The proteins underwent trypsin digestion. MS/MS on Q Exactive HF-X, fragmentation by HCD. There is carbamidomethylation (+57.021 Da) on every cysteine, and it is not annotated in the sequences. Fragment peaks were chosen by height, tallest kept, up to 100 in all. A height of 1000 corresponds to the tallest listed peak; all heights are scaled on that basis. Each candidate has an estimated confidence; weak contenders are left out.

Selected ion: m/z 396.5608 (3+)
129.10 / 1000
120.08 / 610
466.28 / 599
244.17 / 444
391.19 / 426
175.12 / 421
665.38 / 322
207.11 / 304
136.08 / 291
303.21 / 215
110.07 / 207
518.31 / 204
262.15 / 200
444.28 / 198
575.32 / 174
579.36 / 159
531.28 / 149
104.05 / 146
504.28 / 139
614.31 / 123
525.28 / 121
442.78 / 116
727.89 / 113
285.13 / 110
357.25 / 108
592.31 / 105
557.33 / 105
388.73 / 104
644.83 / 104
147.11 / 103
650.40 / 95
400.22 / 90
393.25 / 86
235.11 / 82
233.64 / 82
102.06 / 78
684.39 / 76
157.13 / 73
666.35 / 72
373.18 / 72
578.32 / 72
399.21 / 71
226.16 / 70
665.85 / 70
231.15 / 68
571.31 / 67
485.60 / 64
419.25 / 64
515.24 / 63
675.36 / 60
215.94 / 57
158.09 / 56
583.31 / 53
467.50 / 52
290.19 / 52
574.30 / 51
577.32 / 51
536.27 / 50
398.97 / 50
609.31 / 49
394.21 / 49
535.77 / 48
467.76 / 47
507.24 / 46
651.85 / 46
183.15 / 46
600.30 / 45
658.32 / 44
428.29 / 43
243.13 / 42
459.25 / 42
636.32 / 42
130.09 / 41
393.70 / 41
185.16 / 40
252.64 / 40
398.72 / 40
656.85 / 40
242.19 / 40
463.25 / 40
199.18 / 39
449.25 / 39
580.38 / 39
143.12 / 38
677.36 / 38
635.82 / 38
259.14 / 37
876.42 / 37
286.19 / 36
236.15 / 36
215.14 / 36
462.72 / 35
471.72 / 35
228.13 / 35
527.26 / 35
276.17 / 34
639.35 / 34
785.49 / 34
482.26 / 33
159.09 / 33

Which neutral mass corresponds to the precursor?
1186.661 Da, which is the difference m/z − 1.00728 multiplied by 3.

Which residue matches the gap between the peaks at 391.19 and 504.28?
The spacing comes out at 113.09. That corresponds to leucine or isoleucine (L/I), residue mass 113.08.

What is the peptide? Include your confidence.
IKELEAIESR - 0.98

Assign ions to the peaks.
391.19	y3
175.12	y1
262.15	y2
575.32	y5
504.28	y4
400.22	y7-H2O²⁺
102.06	E immonium
684.39	b6
373.18	y3-H2O
158.09	y1-NH3
252.64	y4²⁺
242.19	b2

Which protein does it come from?
Filamin A-interacting protein 1-like (Filip1l, Q6P6L0), residues 467 to 476.

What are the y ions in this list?
y1, y2, y3, y4 and y5.

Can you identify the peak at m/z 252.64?
The identity of the m/z 252.64 peak is y4²⁺: the last 4 residues (IESR), charge 2+.

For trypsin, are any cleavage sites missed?
1: after K2.